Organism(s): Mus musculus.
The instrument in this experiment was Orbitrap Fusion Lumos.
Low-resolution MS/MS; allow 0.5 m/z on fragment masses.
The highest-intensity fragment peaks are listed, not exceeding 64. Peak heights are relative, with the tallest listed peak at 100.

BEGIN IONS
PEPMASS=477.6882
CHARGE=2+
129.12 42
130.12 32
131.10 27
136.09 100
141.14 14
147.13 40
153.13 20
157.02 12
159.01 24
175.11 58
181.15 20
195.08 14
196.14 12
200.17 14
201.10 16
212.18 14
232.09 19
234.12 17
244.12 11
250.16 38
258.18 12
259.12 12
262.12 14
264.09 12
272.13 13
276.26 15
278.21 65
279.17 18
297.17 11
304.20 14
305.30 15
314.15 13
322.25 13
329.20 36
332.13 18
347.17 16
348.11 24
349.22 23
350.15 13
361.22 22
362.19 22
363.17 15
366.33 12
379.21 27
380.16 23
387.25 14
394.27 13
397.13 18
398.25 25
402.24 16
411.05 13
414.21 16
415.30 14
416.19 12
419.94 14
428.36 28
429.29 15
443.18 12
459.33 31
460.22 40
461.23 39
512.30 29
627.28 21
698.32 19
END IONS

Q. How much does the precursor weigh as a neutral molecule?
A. Neutral mass = 2 × (m/z − 1.00728) = 953.362 Da.

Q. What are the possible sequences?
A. ASADNS[Phospho]PGR (0.99)

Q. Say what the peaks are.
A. 141.14 [b2-H2O] | 159.01 [b2] | 175.11 [y1] | 212.18 [b3-H2O] | 232.09 [y2] | 329.20 [y3] | 398.25 [y4-H3PO4] | 459.33 [b5] | 512.30 [y5-H3PO4] | 627.28 [y6-H3PO4] | 698.32 [y7-H3PO4]